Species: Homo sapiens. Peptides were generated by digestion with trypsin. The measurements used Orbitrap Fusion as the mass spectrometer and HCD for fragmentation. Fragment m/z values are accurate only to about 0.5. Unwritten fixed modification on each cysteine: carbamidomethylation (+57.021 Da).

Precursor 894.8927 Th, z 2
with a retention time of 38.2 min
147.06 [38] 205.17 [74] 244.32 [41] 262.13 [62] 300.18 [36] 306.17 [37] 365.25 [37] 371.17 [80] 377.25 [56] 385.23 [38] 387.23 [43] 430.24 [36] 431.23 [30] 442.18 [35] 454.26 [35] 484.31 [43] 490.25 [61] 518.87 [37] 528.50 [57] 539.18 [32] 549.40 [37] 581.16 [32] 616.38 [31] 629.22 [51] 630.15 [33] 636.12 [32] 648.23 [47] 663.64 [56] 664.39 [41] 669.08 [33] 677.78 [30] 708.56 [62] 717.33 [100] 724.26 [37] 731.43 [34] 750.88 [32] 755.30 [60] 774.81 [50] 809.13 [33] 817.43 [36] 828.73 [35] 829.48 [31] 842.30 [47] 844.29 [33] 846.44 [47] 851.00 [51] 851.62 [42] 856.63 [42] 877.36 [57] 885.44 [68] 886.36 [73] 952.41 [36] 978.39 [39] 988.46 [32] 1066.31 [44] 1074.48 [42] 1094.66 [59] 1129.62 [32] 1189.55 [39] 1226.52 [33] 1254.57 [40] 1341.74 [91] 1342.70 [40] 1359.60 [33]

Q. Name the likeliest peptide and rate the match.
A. M[+15.9949]GTAASCYDVQVIDDK
Match confidence: firm, 99%

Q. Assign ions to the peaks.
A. 147.06 (y1), 205.17 (b2), 262.13 (y2), 306.17 (b3), 377.25 (y3 or b4), 430.24 (b5-18), 490.25 (y4), 717.33 (y6), 886.36 (precursor-18^2), 1094.66 (y9), 1254.57 (y10), 1341.74 (y11), 1342.70 (y11 iso1)

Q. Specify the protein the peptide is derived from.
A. Acyl-coenzyme A synthetase ACSM2B, mitochondrial (ACSM2B, Q68CK6), residues 383 to 398.

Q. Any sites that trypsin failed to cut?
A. None present.

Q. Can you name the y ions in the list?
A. y1, y2, y4, y6, y9, y10 and y11.